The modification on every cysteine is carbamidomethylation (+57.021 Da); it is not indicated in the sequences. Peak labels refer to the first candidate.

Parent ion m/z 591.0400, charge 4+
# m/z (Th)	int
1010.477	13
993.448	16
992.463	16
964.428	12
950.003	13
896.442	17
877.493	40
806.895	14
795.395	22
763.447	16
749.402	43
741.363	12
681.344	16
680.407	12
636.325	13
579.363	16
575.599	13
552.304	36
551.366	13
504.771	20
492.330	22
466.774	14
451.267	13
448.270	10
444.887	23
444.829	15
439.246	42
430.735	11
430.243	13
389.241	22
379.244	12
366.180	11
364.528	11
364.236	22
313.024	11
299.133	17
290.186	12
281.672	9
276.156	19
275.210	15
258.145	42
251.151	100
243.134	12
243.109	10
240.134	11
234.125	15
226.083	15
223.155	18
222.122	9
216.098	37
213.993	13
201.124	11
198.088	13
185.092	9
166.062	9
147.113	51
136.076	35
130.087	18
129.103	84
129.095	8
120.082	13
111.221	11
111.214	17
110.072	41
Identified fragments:
| m/z | ion |
|---|---|
| 147.113 | y1 +K |
| 276.156 | y2 +E |
| 389.241 | y3 +L |
| 552.304 | y4 +Y |
| 681.344 | y5 +E |
| 795.395 | y6 +N |
| 896.442 | y7 +T |
| 1010.477 | y8 +N |
| 379.244 | b3 +KLH |
| 492.330 | b4 +I |
| 579.363 | b5 +S |
| 290.186 | b5++ |
| 763.447 | b7 +PS |
| 877.493 | b8 +N |
| 439.246 | b8++ |
| 504.771 | b9++ +M |
| 129.103 | y1-H2O |
| 130.087 | y1-NH3 |
| 258.145 | y2-H2O |
| 992.463 | y8-H2O |
| 993.448 | y8-NH3 |
| 281.672 | b5-NH3++ |
| 430.243 | b8-H2O++ |
| 430.735 | b8-NH3++ |
| 551.366 | a5 |
| 185.092 | internal SP |
| 198.088 | internal TN-H2O |
| 201.124 | internal IS |
| 216.098 | internal TN |
| 223.155 | internal LH-CO |
| 243.109 | internal NQ |
| 243.134 | internal LE |
| 251.151 | internal LH |
| 299.133 | internal PSN |
| 364.236 | internal LHI |
| 451.267 | internal LHIS |
| 110.072 | imm. H |
| 136.076 | imm. Y |
Assignment: KLHISPSNMTNQNTNEYLEK, probability 90%
Mods: none
Chemical formula: C100H161N29O35S
Monoisotopic mass: 2360.1431 Da
Mass error: -5.1 ppm
Share of listed intensity explained: 72%
Taxon: Homo sapiens
Stretches of unproven order: K1-H3, P6-S7, T10-Q12

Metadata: Taxon: Homo sapiens. MS/MS fragmentation: HCD.